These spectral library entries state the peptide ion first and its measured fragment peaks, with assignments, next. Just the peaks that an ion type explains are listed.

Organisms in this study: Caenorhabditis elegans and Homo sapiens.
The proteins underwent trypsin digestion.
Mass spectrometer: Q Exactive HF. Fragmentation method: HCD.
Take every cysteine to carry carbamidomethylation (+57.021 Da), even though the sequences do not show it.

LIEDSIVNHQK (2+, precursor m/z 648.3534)
102.06 11 "imm. E", 110.07 19 "imm. H", 129.10 15 "y1-H2O", 130.09 8 "y1-NH3", 147.11 20 "y1"
175.07 9 "int(DS-CO)", 199.18 100 "a2", 203.07 21 "int(DS)", 215.14 14 "int(IE-CO)", 227.18 30 "b2"
243.13 9 "int(IE)", 258.14 12 "y2-NH3", 275.17 11 "y2", 332.11 22 "int(EDS)", 412.23 13 "y3"
526.27 21 "y4", 625.34 16 "y5", 825.46 11 "y7", 940.48 14 "y8", 1052.50 8 "y9-NH3"
1069.53 26 "y9"
Estimated confidence: very high, 99%

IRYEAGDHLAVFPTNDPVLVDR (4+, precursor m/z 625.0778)
175.12 34 "y1", 197.13 15 "int(PV)", 199.11 9 "int(PT)", 213.09 6 "int(DP)", 273.12 6 "y2-NH3"
290.15 6 "y2", 313.15 7 "int(PTN)", 349.71 18 "y6^2", 389.22 17 "y3", 428.18 20 "int(PTND)"
471.72 43 "b8^2", 502.30 52 "y4", 528.27 44 "b9^2", 563.79 100 "b10^2", 601.37 22 "y5"
613.32 55 "b11^2", 686.85 17 "b12^2", 698.42 58 "y6", 805.39 21 "b7", 813.44 7 "y7"
927.48 6 "y8", 942.44 11 "b8", 1372.70 8 "b12"
Estimated confidence: very high, 99%